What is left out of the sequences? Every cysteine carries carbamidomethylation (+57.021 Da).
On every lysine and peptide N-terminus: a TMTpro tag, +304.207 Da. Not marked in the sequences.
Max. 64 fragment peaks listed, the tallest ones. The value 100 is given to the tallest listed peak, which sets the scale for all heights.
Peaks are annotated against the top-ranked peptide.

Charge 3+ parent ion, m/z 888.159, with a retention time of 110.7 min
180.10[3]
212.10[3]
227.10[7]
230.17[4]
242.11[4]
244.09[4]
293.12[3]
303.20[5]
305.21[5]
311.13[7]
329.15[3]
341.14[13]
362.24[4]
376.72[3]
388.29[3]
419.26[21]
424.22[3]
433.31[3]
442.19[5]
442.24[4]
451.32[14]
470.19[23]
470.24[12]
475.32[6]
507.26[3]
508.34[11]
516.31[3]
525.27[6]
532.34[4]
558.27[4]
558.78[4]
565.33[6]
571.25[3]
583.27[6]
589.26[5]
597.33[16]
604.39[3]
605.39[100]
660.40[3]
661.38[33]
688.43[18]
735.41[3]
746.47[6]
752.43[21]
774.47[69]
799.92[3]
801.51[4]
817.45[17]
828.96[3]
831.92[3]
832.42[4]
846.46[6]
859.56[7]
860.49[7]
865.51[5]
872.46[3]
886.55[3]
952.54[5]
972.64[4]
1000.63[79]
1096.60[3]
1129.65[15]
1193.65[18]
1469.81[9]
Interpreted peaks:
mz,ion
451.32,y1 +K
508.34,y2 +G
605.39,y3 +P
303.20,y3²⁺
752.43,y4 +M[Oxidation]
376.72,y4²⁺
865.51,y5 +I
952.54,y6 +S
1096.60,y8 +GS
1193.65,y9 +P
597.33,y9²⁺
831.92,y13²⁺
362.24,b1 +G
475.32,b2 +L
532.34,b3 +G
661.38,b4 +E
774.47,b5 +L
1000.63,b7 +IL
1469.81,b11
433.31,y1-H2O
688.43,y4-CH4SO
801.51,y5-CH4SO
1129.65,y9-CH4SO
565.33,y9-CH4SO²⁺
799.92,y13-CH4SO²⁺
746.47,a5
972.64,a7
227.10,int(PE)
242.11,int(PGS)
244.09,int(EN)
329.15,int(PGSS)
341.14,int(PEN)
470.19,int(PENE)
589.26,int(PGSSIM[Oxidation])
305.21,tag ion
832.42,y13²⁺ isotope
Matches:
1. GLGELILPENEPGSSIM[Oxidation]PGK 99%
Modifications: oxidation on M17; Calculated mass: 2661.4544 Da; Intensity explained: 78%; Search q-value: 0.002; From protein: Fumarate hydratase, mitochondrial (FH, P07954); Position in protein: 352-371; Species: Homo sapiens; Measured neutral mass: 2661.455 Da; Termini: one end was not made by the enzyme; Order taken from the database: P8-E11, G13-S14

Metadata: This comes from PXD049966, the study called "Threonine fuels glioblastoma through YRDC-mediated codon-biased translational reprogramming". Sample origin: Homo sapiens. The sample: strain: GSC456; material: glioblastoma stem cells; health: glioblastoma; fraction: 04. Protease: trypsin. Setup: Orbitrap Fusion Lumos, HCD.